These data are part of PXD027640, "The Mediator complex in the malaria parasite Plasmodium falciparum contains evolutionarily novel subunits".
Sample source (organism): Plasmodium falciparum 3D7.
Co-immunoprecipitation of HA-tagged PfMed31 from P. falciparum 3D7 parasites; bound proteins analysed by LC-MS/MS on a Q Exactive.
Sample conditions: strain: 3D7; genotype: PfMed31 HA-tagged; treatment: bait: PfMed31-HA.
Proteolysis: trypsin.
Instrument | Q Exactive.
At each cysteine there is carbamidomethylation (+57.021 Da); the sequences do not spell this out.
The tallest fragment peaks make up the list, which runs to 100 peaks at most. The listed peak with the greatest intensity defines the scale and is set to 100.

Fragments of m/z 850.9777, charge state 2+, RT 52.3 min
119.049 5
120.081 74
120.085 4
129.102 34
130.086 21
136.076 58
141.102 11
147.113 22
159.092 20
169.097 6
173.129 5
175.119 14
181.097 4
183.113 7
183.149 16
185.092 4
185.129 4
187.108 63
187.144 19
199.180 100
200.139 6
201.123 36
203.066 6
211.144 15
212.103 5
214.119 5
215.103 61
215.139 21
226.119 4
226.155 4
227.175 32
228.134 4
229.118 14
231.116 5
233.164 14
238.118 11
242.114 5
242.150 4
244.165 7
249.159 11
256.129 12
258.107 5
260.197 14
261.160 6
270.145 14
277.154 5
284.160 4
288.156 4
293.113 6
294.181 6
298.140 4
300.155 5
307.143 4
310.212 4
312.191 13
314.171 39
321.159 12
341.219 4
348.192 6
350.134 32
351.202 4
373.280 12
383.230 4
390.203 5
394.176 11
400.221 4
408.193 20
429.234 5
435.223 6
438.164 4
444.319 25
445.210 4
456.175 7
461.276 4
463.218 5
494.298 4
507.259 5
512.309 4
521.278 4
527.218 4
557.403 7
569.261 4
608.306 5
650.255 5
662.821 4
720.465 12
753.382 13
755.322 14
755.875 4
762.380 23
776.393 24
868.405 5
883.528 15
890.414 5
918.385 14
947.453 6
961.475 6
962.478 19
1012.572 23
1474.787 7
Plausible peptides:
#1 LISDFIEYYIALLK 99%
Modifications: none
Elemental formula: C84H129N15O22
Monoisotopic mass: 1699.9437 Da
Precursor error: -1.7 ppm
Explained intensity: 40%
Backbone bonds with an ion: 10 of 13
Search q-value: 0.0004
From protein: Pescadillo homolog (PES, Q8IIS5)
Protein positions: 224-237
Organism: Plasmodium falciparum
Neutral mass: 1699.941 Da
Residues whose order the peaks leave open: S3-D4, F5-I6
Explained peaks:
120.08	Imm-F
129.10	y1-H2O+
130.09	y1-NH3+
136.08	Imm-Y
147.11	y1+
199.18	a2+
227.18	b2+
260.20	y2+
348.19	internal YIA
350.13	internal SDF
373.28	y3+
390.20	internal FIE
429.23	b4+
438.16	internal EYY-H2O
444.32	y4+
456.18	internal EYY
461.28	internal YIAL
463.22	internal ISDF
557.40	y5+
569.26	internal IEYY
720.47	y6+
883.53	y7+
1012.57	y8+
1474.79	y12+